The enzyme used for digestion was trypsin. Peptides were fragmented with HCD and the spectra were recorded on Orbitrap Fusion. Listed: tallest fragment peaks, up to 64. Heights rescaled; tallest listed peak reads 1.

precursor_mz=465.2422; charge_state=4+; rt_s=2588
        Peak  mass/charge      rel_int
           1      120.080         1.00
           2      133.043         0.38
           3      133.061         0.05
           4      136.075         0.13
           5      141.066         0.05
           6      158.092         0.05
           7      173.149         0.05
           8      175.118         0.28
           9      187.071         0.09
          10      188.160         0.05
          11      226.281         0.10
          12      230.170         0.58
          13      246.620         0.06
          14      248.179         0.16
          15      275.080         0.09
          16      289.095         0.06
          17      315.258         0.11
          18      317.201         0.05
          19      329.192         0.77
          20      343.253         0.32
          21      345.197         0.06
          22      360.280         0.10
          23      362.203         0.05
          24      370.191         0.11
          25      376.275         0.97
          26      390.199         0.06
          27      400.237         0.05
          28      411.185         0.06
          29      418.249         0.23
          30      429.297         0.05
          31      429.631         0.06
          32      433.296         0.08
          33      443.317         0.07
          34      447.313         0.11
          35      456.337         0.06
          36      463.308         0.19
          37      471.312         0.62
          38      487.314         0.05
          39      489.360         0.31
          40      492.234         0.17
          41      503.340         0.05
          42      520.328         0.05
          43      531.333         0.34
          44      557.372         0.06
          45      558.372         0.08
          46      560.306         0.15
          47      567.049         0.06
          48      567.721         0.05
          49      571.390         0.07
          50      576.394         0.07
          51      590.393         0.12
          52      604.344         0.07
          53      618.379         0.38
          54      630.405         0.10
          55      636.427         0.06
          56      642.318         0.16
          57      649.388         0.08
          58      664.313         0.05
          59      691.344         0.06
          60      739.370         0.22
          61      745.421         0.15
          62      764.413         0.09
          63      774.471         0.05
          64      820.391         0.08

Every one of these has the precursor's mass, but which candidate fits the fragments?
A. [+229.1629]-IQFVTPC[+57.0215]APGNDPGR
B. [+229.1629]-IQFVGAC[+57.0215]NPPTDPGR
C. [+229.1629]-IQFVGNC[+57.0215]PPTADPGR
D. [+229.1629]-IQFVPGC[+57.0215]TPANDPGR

B fits best.

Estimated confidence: 99%
Peaks accounted for: 175.118 y1, 329.192 y3, 642.318 y6, 739.370 y7, 370.191 y7²⁺, 343.253 b1, 471.312 b2, 618.379 b3, 774.471 b5, 158.092 y1-NH3, 315.258 a1, 443.317 a2, 275.080 int. C[+57.0215]N, 289.095 int. GAC[+57.0215], 411.185 int. PPTD, 120.080 Imm-F, 133.043 Imm-C(cam), 230.170 whole tag